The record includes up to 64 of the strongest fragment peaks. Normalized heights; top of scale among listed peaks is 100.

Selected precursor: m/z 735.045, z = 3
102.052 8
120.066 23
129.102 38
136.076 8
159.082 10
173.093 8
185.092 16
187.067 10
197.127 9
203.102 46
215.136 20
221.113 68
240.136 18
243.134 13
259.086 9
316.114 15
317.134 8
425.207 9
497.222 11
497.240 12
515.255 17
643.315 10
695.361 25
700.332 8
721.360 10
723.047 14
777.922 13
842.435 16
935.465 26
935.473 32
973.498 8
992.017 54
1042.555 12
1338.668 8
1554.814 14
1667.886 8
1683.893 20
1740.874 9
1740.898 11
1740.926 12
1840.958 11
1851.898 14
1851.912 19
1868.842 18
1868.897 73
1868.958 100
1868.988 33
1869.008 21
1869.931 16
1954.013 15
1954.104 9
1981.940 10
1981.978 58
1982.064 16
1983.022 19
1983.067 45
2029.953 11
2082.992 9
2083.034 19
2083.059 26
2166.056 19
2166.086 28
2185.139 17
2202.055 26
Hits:
- DAEKAQGQKKVEELEGEITT: secure, 99%
Modifications: none | Chemical formula: C92H155N25O37 | Calculated mass: 2202.1016 Da | Explained intensity: 30% | Backbone bonds with an ion: 11 of 19 | From protein: Bone marrow stromal antigen 2 (BST2, Q10589) | Organism: Homo sapiens | Measured neutral mass: 2202.113 Da
Peaks accounted for:
120.066  y1
203.102  y2-H2O
221.113  y2
316.114  b3
497.240  b5-H2O
515.255  b5
643.315  b6
700.332  b7
721.360  b13++
777.922  b14++
842.435  b15++
935.465  b17++
992.017  b18++
1554.814  b14
1740.874  b16
1851.912  b17-H2O
1869.931  b17
1983.022  b18

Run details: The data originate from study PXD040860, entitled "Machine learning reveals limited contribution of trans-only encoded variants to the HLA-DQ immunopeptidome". Sample source (organism): Homo sapiens. No digest: the peptides were measured without adding a protease. Instrument for these spectra: TripleTOF 5600.